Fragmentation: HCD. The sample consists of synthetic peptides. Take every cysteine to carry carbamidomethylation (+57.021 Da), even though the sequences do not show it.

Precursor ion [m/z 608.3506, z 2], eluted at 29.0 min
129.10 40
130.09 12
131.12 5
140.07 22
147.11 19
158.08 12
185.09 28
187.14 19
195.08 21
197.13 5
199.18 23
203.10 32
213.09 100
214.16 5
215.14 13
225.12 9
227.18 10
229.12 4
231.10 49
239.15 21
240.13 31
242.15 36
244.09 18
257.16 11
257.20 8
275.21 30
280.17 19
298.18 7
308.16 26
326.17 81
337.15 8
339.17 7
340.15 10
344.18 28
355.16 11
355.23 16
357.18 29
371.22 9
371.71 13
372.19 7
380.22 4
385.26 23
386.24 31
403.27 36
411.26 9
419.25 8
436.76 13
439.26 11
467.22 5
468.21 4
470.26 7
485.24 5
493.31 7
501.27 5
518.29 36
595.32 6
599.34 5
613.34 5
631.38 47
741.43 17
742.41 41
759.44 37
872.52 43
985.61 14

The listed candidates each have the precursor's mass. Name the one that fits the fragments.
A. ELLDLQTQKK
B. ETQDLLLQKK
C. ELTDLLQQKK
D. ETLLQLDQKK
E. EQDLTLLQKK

D
b and y ions that find a matching peak: 3 for A, 6 for B, 6 for C, 13 for D and 3 for E.

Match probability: 99%
Labelled peaks: 129.10 [y1-18], 130.09 [y1-17], 147.11 [y1], 187.14 [TL-28 internal], 197.13 [TL-18 internal], 199.18 [LL-28 internal], 203.10 [a2], 213.09 [b2-18], 214.16 [LQ-28 internal], 215.14 [TL internal], 227.18 [LL internal], 229.12 [LD internal], 231.10 [b2], 242.15 [LQ internal], 244.09 [DQ internal], 257.16 [QK internal], 257.20 [y2-18], 275.21 [y2], 326.17 [b3-18], 344.18 [b3], 355.23 [LLQ internal], 357.18 [QLD internal], 371.22 [y6-18^2], 371.71 [y6-17^2], 372.19 [DQK internal], 380.22 [y6^2], 385.26 [y3-18], 386.24 [y3-17], 403.27 [y3], 436.76 [y7^2], 439.26 [b4-18], 470.26 [LQLD internal], 493.31 [y8^2], 501.27 [y4-17], 518.29 [y4], 599.34 [parent-18^2], 631.38 [y5], 741.43 [y6-18], 742.41 [y6-17], 759.44 [y6], 872.52 [y7], 985.61 [y8]